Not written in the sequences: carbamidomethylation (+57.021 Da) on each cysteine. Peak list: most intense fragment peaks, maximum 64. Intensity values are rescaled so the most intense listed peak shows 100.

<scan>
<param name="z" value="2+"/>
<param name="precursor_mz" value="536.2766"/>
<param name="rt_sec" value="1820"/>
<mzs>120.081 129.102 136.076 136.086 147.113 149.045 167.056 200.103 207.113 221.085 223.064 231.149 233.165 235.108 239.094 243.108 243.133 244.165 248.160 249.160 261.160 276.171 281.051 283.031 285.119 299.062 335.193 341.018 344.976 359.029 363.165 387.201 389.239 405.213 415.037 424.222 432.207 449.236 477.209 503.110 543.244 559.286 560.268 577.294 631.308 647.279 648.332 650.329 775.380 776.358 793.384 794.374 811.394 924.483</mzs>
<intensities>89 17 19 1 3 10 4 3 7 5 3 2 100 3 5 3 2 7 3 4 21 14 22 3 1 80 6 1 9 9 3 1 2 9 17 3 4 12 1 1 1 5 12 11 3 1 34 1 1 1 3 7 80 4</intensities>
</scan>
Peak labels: 147.113 (y1 +K), 248.160 (y2 +T), 335.193 (y3 +S), 449.236 (y4 +N), 577.294 (y5 +Q), 648.332 (y6 +A), 811.394 (y7 +Y), 924.483 (y8 +L), 261.160 (b2 +FL), 424.222 (b3 +Y), 129.102 (y1-18), 432.207 (y4-17), 559.286 (y5-18), 560.268 (y5-17), 631.308 (y6-17), 793.384 (y7-18), 794.374 (y7-17), 233.165 (a2), 200.103 (int AQ), 207.113 (int YA-28), 235.108 (int YA), 243.108 (int QN), 363.165 (int YAQ), 477.209 (int YAQN), 120.081 (F immonium), 136.076 (Y immonium)
Sequence: FLYAQNSTK 99%
Mods: none
Precursor error: -0.9 ppm
Bonds covered: 8 of 8
Protein match: Kv channel-interacting protein 4 (KCNIP4, Q6PIL6)
Protein's organism: Homo sapiens

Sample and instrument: The sample analysed here came from Homo sapiens. These are HCD spectra.